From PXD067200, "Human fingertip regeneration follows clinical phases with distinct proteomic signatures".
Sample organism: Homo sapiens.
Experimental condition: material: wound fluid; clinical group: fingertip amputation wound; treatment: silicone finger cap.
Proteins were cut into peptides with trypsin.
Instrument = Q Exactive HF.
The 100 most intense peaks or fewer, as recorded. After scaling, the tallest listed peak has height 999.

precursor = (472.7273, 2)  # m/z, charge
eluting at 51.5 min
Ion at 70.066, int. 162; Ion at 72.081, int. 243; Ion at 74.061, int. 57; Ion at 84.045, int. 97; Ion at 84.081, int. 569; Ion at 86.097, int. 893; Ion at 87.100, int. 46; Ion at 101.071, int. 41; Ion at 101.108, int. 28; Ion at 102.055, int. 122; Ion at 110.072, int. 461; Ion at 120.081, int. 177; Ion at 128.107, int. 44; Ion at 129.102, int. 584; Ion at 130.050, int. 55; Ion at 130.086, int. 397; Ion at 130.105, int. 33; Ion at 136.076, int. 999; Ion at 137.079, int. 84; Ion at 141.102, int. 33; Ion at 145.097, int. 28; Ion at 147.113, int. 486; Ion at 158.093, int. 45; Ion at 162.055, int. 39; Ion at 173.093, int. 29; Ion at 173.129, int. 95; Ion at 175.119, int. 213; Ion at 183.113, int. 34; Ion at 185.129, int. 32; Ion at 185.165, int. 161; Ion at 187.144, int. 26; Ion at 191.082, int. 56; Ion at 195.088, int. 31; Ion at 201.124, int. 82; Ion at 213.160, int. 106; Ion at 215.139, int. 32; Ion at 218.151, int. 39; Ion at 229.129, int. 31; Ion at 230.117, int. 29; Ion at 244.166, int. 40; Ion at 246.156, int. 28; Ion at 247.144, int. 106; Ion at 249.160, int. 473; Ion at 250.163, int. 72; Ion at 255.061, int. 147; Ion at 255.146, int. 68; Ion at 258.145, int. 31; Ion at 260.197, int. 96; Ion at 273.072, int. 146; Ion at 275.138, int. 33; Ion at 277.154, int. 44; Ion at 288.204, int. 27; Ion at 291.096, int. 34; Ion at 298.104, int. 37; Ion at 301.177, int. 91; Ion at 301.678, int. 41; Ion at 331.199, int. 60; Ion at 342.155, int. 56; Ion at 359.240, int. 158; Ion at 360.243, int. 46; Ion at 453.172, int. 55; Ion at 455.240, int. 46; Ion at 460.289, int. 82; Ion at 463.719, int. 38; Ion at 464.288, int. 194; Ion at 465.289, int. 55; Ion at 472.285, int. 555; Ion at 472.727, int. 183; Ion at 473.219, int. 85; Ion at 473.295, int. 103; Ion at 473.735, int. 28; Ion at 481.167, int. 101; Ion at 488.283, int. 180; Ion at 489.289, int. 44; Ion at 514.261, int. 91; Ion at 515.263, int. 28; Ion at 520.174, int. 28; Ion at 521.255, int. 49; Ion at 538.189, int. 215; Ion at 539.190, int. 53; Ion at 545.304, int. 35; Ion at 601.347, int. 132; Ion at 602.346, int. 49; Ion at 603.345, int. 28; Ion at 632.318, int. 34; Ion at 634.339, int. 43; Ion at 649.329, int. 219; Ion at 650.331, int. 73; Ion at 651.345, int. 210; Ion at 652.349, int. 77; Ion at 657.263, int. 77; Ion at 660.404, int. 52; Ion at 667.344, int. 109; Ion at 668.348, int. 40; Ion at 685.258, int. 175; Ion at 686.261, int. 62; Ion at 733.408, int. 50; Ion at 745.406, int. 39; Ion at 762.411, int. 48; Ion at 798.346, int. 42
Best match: (+26.02)-GHDDSFLK
Assignment confidence: fair, 65%
Labelled peaks: y(1) = 147.113; y(2) = 260.197; b(1) = 84.045; b(5) = 538.189; b(6) = 685.258; b(7) = 798.346; y(1)-H2O = 129.102; y(1)-NH3 = 130.086; b(5)-H2O = 520.174; a(6) = 657.263; p-H2O^2 = 463.719; p^2 = 472.727; immonium K-NH3 = 84.081; immonium L/I = 86.097; immonium K = 101.108; immonium H = 110.072; immonium F = 120.081; immonium L/I 13C = 87.100; y(1)-H2O 13C = 130.105; b(5) 13C = 539.190; b(6) 13C = 686.261